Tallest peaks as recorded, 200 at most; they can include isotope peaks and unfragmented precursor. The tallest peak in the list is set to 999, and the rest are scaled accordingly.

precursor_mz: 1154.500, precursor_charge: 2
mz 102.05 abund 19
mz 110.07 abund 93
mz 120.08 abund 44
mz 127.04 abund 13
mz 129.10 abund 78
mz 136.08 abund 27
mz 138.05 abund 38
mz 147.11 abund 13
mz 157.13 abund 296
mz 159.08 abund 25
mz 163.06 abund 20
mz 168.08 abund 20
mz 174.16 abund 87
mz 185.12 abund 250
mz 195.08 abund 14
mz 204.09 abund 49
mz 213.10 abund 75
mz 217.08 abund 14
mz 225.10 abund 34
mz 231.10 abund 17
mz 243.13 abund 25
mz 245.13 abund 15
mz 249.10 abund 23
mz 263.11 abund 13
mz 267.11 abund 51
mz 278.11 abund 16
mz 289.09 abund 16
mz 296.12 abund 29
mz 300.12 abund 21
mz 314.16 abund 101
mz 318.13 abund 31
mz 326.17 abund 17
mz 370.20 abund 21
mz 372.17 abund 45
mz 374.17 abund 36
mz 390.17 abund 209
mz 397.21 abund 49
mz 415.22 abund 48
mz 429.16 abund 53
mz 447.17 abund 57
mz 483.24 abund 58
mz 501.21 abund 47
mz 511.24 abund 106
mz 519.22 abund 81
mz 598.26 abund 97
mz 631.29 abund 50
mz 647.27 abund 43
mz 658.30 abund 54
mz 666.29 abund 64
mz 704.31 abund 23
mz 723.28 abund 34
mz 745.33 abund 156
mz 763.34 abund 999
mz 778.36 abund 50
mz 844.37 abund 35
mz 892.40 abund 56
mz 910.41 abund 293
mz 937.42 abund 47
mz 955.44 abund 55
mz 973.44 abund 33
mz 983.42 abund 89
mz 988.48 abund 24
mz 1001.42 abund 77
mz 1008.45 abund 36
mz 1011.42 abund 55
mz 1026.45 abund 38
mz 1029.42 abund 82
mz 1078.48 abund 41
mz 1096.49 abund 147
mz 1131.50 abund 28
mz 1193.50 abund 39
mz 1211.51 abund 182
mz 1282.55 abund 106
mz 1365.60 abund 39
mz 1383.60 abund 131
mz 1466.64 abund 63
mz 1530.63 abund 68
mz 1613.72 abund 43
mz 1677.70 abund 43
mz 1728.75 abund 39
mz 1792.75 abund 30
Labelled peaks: 390.17 y3, 519.22 y4, 666.29 y5, 763.34 y6, 910.41 y7, 1096.49 y8, 1211.51 y9, 1282.55 y10, 1383.60 y11, 1530.63 y12, 1677.70 y13, 415.22 b4, 631.29 b6, 778.36 b7, 1026.45 b9, 372.17 y3-H2O, 501.21 y4-H2O, 745.33 y6-H2O, 892.40 y7-H2O, 1078.48 y8-H2O, 1193.50 y9-H2O, 1365.60 y11-H2O, 1466.64 y12-CH4SO, 397.21 b4-H2O, 157.13 a2, 217.08 TD internal, 225.10 HS internal, 231.10 ET internal, 243.13 IE internal, 245.13 FP internal, 263.11 DF internal, 267.11 EH internal, 300.12 TTD-H2O internal, 318.13 TTD internal, 374.17 PFE internal, 447.17 ETTD internal, 598.26 PFEHS internal, 102.05 Imm-E, 110.07 Imm-H, 120.08 Imm-F
Best hit: AIETTDFM(+15.99)TADWFPFEHSF (prob. 99%)
Mods: oxidation on M8 | Calculated monoisotopic mass: 2306.9830 Da | Share of listed intensity explained: 66% | Bonds covered: 12 of 18 | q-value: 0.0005 | Peptide ends: one end was not made by the enzyme

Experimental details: Cleavage enzyme: trypsin.